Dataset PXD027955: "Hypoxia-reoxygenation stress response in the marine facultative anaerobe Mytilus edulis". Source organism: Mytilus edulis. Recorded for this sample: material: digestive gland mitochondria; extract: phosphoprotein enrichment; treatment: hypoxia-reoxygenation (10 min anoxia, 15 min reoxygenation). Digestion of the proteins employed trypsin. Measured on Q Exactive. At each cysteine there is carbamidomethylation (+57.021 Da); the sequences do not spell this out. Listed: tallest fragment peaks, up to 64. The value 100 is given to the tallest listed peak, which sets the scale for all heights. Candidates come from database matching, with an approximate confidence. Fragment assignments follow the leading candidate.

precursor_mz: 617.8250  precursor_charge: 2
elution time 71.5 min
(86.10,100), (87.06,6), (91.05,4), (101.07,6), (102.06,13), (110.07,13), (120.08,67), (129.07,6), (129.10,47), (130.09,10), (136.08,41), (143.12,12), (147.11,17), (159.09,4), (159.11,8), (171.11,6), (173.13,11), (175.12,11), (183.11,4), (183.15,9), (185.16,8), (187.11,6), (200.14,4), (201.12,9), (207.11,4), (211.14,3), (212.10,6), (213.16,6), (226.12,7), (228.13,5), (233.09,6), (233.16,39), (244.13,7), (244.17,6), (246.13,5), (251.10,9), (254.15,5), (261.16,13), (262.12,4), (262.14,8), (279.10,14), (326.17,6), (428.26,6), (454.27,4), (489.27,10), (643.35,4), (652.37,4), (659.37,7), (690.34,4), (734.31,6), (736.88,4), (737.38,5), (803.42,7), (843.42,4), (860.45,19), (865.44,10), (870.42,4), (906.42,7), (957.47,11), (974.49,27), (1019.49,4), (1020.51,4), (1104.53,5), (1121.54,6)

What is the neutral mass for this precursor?
1233.635 Da, calculated as (m/z − 1.00728) × 2.

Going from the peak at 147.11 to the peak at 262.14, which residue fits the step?
The match is aspartate (D): gap 115.03, residue mass 115.03.

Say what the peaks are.
147.11 y1 +K, 262.14 y2 +D, 489.27 y4 +NL, 659.37 y6 +GL, 803.42 y8 +GS, 860.45 y9 +G, 974.49 y10 +N, 1121.54 y11 +F, 261.16 b2 +IF, 129.10 y1-H2O, 130.09 y1-NH3, 244.13 y2-H2O, 843.42 y9-NH3, 957.47 y10-NH3, 1104.53 y11-NH3, 233.16 a2, 143.12 int. GL-CO, 171.11 int. GL, 200.14 int. LN-CO, 228.13 int. LN, 262.12 int. FN, 86.10 imm. L/I, 87.06 imm. N, 120.08 imm. F

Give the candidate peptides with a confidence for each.
IFNGGSGLNLDK
Match confidence: 99%

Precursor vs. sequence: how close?
The error is +0.1 ppm relative to the theoretical m/z of 617.8250.